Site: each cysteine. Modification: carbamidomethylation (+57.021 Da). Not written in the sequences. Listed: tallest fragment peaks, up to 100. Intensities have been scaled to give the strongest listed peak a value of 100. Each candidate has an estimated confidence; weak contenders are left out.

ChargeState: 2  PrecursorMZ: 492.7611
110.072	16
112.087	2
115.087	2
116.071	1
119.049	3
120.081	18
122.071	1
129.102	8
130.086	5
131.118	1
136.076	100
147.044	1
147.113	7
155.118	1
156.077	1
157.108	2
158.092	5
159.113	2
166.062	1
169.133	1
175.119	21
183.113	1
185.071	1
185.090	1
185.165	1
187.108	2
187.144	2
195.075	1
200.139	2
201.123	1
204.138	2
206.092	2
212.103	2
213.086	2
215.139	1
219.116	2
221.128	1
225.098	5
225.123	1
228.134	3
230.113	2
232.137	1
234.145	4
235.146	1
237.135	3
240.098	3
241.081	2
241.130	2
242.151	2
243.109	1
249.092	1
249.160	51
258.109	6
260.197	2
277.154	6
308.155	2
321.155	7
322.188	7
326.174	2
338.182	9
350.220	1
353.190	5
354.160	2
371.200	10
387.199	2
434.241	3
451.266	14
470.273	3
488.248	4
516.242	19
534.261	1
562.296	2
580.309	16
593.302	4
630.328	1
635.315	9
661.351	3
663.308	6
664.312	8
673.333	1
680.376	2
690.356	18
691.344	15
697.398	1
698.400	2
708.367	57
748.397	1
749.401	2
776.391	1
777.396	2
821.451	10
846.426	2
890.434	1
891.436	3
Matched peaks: immonium Y = 136.08, y5 = 708.37, a2 = 249.16, y1 = 175.12, b4-H2O = 516.24, y5-H2O = 690.36, y4 = 580.31, y5-NH3 = 691.34, y3 = 451.27, y6 = 821.45, y2 = 338.18, y2-NH3 = 321.16, b2 = 277.15, internal-QE = 258.11, y1-NH3 = 158.09, y3-NH3 = 434.24, internal-QE-H2O = 240.10, y4-H2O = 562.30, b3-H2O = 387.20, internal-IQ = 242.15, immonium R-NH3 = 112.09, internal-QE-CO = 230.11, y1-H2O = 157.11
Peptide call: YIQELYR (low, 50%); YLQELYR (low, 50%)
I/L variants: identical fragment masses.
Observed mass: 983.508 Da

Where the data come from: The study covers Spodoptera frugiperda and Trichoplusia ni. Conditions of this sample: strain: Sf21; material: cells; extract: tryptic peptides, high pH reversed-phase prefractionated; method: MaxQuant Andromeda peak list, HCD FTMS. The peptides come from proteins digested with trypsin. The peak lists were processed by MaxQuant, which moves fragments of known charge to their 1+ m/z.